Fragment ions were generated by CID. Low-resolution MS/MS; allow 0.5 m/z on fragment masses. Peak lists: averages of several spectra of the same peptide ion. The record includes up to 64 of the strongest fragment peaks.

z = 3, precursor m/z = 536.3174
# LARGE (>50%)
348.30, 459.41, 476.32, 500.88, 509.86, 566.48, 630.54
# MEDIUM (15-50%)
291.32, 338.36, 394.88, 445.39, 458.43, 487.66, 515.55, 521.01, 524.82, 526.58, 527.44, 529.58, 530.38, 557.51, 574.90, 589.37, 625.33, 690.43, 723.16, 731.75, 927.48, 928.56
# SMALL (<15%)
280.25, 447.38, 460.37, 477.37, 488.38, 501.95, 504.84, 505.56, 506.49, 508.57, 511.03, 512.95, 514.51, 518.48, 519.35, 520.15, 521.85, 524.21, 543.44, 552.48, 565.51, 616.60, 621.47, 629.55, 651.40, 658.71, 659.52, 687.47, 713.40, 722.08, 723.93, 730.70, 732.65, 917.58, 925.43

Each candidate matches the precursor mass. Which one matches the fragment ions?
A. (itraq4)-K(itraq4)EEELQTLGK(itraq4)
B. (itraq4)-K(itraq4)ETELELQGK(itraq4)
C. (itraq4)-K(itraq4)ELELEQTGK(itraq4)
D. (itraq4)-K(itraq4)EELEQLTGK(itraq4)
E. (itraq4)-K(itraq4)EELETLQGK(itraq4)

E
b and y ions with a match: 8 for A, 9 for B, 7 for C, 9 for D and 13 for E.

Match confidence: almost certain
Interpreted peaks: 291.32 = y1, 338.36 = b3++, 348.30 = y2, 394.88 = b4++, 459.41 = b5++, 476.32 = y3, 477.37 = y3 iso1, 500.88 = b6-H2O++, 509.86 = b6++, 557.51 = b7-H2O++, 566.48 = b7++, 589.37 = y4, 630.54 = b8++, 658.71 = b9++, 690.43 = y5, 917.58 = b5